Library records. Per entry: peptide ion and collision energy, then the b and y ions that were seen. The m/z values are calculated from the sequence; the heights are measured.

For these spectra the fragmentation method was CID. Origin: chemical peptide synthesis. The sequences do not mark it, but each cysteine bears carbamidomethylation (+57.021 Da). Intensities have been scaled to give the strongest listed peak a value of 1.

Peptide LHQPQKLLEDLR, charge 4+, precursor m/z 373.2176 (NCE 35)
BEGIN PEAKS
144.605 | 0.010 "y2(2+)"
175.119 | 0.191 "y1"
190.108 | 0.004 "b3(2+)"
202.119 | 0.094 "y3(2+)"
238.634 | 0.014 "b4(2+)"
251.150 | 0.153 "b2"
266.640 | 0.041 "y4(2+)"
282.505 | 0.008 "b7(3+)"
288.203 | 0.568 "y2"
296.183 | 0.012 "y7(3+)"
302.664 | 0.103 "b5(2+)"
323.182 | 0.013 "y5(2+)"
338.870 | 0.036 "y8(3+)"
363.213 | 0.881 "b9(3+)"
366.711 | 0.067 "b6(2+)"
379.209 | 0.146 "b3"
401.556 | 0.237 "b10(3+)"
403.230 | 1.000 "y3"
413.907 | 0.032 "y10(3+)"
423.253 | 0.378 "b7(2+)"
439.250 | 0.012 "b11(3+)"
443.771 | 0.183 "y7(2+)"
459.593 | 0.117 "y11(3+)"
476.262 | 0.014 "b4"
479.795 | 0.567 "b8(2+)"
507.801 | 0.025 "y8(2+)"
532.273 | 0.193 "y4"
544.317 | 0.171 "b9(2+)"
556.327 | 0.009 "y9(2+)"
601.830 | 0.110 "b10(2+)"
604.320 | 0.044 "b5"
620.356 | 0.001 "y10(2+)"
645.357 | 0.010 "y5"
658.372 | 0.002 "b11(2+)"
732.415 | 0.008 "b6"
758.441 | 0.007 "y6"
845.499 | 0.005 "b7"
END PEAKS

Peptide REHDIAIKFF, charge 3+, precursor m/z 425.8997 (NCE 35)
BEGIN PEAKS
143.579 | 0.001 "b2(2+)"
166.086 | 0.082 "y1"
212.109 | 0.100 "b3(2+)"
221.128 | 0.005 "y3(2+)"
269.622 | 1.000 "b4(2+)"
277.670 | 0.010 "y4(2+)"
286.151 | 0.050 "b2"
313.155 | 0.155 "y2"
313.189 | 0.155 "y5(2+)"
326.164 | 0.597 "b5(2+)"
361.683 | 0.324 "b6(2+)"
369.731 | 0.048 "y6(2+)"
418.225 | 0.010 "b7(2+)"
427.245 | 0.001 "y7(2+)"
441.250 | 0.095 "y3"
482.272 | 0.044 "b8(2+)"
495.774 | 0.011 "y8(2+)"
538.237 | 0.511 "b4"
554.334 | 0.210 "y4"
555.806 | 0.259 "b9(2+)"
625.371 | 0.618 "y5"
651.321 | 0.032 "b5"
722.358 | 0.037 "b6"
738.455 | 0.086 "y6"
835.442 | 0.073 "b7"
853.482 | 0.016 "y7"
963.537 | 0.002 "b8"
990.541 | 0.001 "y8"
1119.583 | 0.001 "y9"
END PEAKS

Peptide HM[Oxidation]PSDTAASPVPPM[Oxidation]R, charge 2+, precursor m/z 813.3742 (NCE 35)
BEGIN PEAKS
285.102 | 0.234 "b2"
322.154 | 0.002 "y2"
382.154 | 0.005 "b3"
400.210 | 0.001 "y7(2+)"
414.171 | 0.002 "b8(2+)"
419.207 | 0.009 "y3"
457.687 | 0.002 "b9(2+)"
469.186 | 0.007 "b4"
471.247 | 0.001 "y9(2+)"
506.214 | 0.004 "b10(2+)"
516.260 | 0.284 "y4"
555.748 | 0.007 "b11(2+)"
579.285 | 0.003 "y11(2+)"
584.213 | 0.091 "b5"
604.274 | 0.003 "b12(2+)"
615.328 | 0.006 "y5"
622.801 | 0.006 "y12(2+)"
652.801 | 0.005 "b13(2+)"
671.327 | 0.027 "y13(2+)"
685.261 | 0.016 "b6"
712.381 | 0.160 "y6"
726.318 | 0.011 "b14(2+)"
744.845 | 0.132 "y14(2+)"
756.298 | 0.036 "b7"
799.413 | 0.102 "y7"
827.335 | 0.030 "b8"
870.450 | 0.043 "y8"
914.367 | 0.036 "b9"
941.487 | 0.037 "y9"
1011.420 | 0.005 "b10"
1042.535 | 0.177 "y10"
1110.488 | 0.198 "b11"
1157.562 | 0.023 "y11"
1207.541 | 0.003 "b12"
1244.594 | 0.009 "y12"
1341.647 | 1.000 "y13"
1451.629 | 0.011 "b14"
1488.682 | 0.016 "y14"
END PEAKS

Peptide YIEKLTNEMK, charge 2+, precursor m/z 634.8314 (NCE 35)
BEGIN PEAKS
277.155 | 0.297 "b2"
278.153 | 0.303 "y2"
311.647 | 0.014 "y5(2+)"
324.192 | 0.019 "b5(2+)"
368.189 | 0.030 "y6(2+)"
406.197 | 0.169 "b3"
407.196 | 0.062 "y3"
431.737 | 0.091 "b7(2+)"
432.236 | 0.151 "y7(2+)"
496.758 | 0.492 "y8(2+)"
521.239 | 0.320 "y4"
534.292 | 0.188 "b4"
553.300 | 0.328 "y9(2+)"
622.286 | 0.610 "y5"
647.376 | 0.205 "b5"
735.371 | 0.689 "y6"
748.424 | 0.135 "b6"
862.467 | 0.075 "b7"
863.466 | 0.434 "y7"
991.509 | 0.704 "b8"
992.508 | 1.000 "y8"
1105.592 | 0.131 "y9"
1122.550 | 0.244 "b9"
END PEAKS

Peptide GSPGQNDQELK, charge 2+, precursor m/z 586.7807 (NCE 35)
BEGIN PEAKS
242.114 | 0.003 "b3"
260.197 | 0.011 "y2"
299.135 | 0.003 "b4"
389.239 | 0.010 "y3"
427.194 | 0.010 "b5"
437.717 | 0.003 "y7(2+)"
466.228 | 0.005 "y8(2+)"
514.754 | 1.000 "y9(2+)"
517.298 | 0.032 "y4"
541.237 | 0.014 "b6"
558.270 | 0.022 "y10(2+)"
632.325 | 0.010 "y5"
656.263 | 0.008 "b7"
746.368 | 0.026 "y6"
784.322 | 0.006 "b8"
874.427 | 0.012 "y7"
913.365 | 0.015 "b9"
931.448 | 0.014 "y8"
1026.449 | 0.021 "b10"
1028.501 | 0.013 "y9"
END PEAKS

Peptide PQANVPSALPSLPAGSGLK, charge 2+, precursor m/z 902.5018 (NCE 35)
BEGIN PEAKS
260.197 | 0.002 "y2"
297.156 | 0.047 "b3"
317.218 | 0.006 "y3"
404.250 | 0.002 "y4"
411.199 | 0.059 "b4"
461.272 | 0.008 "y5"
510.267 | 0.278 "b5"
520.311 | 0.002 "y11(2+)"
532.309 | 0.007 "y6"
607.320 | 0.014 "b6"
629.362 | 0.196 "y7"
647.872 | 0.021 "y14(2+)"
694.352 | 0.010 "b7"
697.406 | 0.011 "y15(2+)"
742.446 | 0.014 "y8"
765.389 | 0.068 "b8"
789.946 | 0.018 "y17(2+)"
829.478 | 0.025 "y9"
853.975 | 0.013 "y18(2+)"
878.473 | 0.172 "b9"
926.531 | 0.424 "y10"
975.526 | 0.008 "b10"
1039.615 | 0.119 "y11"
1062.558 | 0.007 "b11"
1110.652 | 0.027 "y12"
1175.642 | 0.089 "b12"
1197.684 | 0.023 "y13"
1272.695 | 0.003 "b13"
1294.737 | 1.000 "y14"
1343.732 | 0.009 "b14"
1393.805 | 0.027 "y15"
1487.785 | 0.004 "b16"
1507.848 | 0.021 "y16"
1544.807 | 0.005 "b17"
1578.885 | 0.040 "y17"
1657.891 | 0.006 "b18"
END PEAKS

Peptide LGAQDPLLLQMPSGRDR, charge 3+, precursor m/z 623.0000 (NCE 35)
BEGIN PEAKS
175.119 | 0.002 "y1"
242.150 | 0.063 "b3"
252.138 | 0.001 "y4(2+)"
290.146 | 0.004 "y2"
295.654 | 0.006 "y5(2+)"
344.180 | 0.010 "y6(2+)"
370.208 | 0.073 "b4"
409.701 | 0.036 "y7(2+)"
446.247 | 0.010 "y3"
473.730 | 0.027 "y8(2+)"
485.235 | 0.221 "b5"
503.268 | 0.010 "y4"
530.272 | 0.090 "y9(2+)"
582.288 | 0.011 "b6"
586.814 | 0.055 "y10(2+)"
590.300 | 0.022 "y5"
643.356 | 0.031 "y11(2+)"
687.353 | 0.004 "y6"
691.882 | 0.995 "y12(2+)"
695.372 | 0.011 "b7"
749.396 | 0.722 "y13(2+)"
789.427 | 0.015 "b15(2+)"
808.456 | 0.022 "b8"
813.425 | 0.625 "y14(2+)"
818.394 | 0.016 "y7"
846.941 | 0.036 "b16(2+)"
848.944 | 0.466 "y15(2+)"
877.454 | 1.000 "y16(2+)"
921.540 | 0.006 "b9"
1049.599 | 0.014 "b10"
1059.536 | 0.005 "y9"
1180.639 | 0.003 "b11"
END PEAKS

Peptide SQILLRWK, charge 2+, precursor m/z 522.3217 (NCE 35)
BEGIN PEAKS
147.113 | 0.003 "y1"
216.098 | 0.696 "b2"
329.182 | 0.355 "b3"
333.192 | 0.125 "y2"
356.229 | 0.017 "b6(2+)"
358.234 | 0.019 "y5(2+)"
414.776 | 0.280 "y6(2+)"
442.266 | 0.134 "b4"
449.269 | 0.025 "b7(2+)"
478.806 | 0.098 "y7(2+)"
489.293 | 0.372 "y3"
555.350 | 0.028 "b5"
602.377 | 0.584 "y4"
711.451 | 0.256 "b6"
715.461 | 1.000 "y5"
828.545 | 0.902 "y6"
897.531 | 0.170 "b7"
956.604 | 0.002 "y7"
END PEAKS

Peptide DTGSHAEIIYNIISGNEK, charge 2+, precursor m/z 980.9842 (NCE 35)
BEGIN PEAKS
274.103 | 0.001 "b3"
276.155 | 0.003 "y2"
361.135 | 0.006 "b4"
390.198 | 0.031 "y3"
447.220 | 0.141 "y4"
498.194 | 0.113 "b5"
519.267 | 0.006 "y9(2+)"
534.252 | 0.470 "y5"
544.256 | 0.009 "b10(2+)"
569.231 | 0.262 "b6"
575.809 | 0.007 "y10(2+)"
601.278 | 0.022 "b11(2+)"
632.351 | 0.003 "y11(2+)"
647.336 | 0.347 "y6"
657.820 | 0.020 "b12(2+)"
698.274 | 0.454 "b7"
714.362 | 0.006 "b13(2+)"
732.391 | 0.005 "y13(2+)"
757.878 | 0.007 "b14(2+)"
760.420 | 0.173 "y7"
786.389 | 0.006 "b15(2+)"
811.358 | 0.683 "b8"
843.410 | 0.008 "b16(2+)"
874.463 | 0.462 "y8"
907.931 | 0.115 "b17(2+)"
924.442 | 0.748 "b9"
1037.526 | 0.959 "y9"
1087.505 | 0.302 "b10"
1150.610 | 1.000 "y10"
1201.548 | 0.179 "b11"
1263.694 | 0.614 "y11"
1314.632 | 0.370 "b12"
1392.737 | 0.604 "y12"
1427.717 | 0.375 "b13"
1463.774 | 0.485 "y13"
1514.749 | 0.076 "b14"
1571.770 | 0.023 "b15"
1600.833 | 0.041 "y14"
1685.813 | 0.039 "b16"
1687.865 | 0.006 "y15"
1744.886 | 0.003 "y16"
1814.856 | 0.034 "b17"
END PEAKS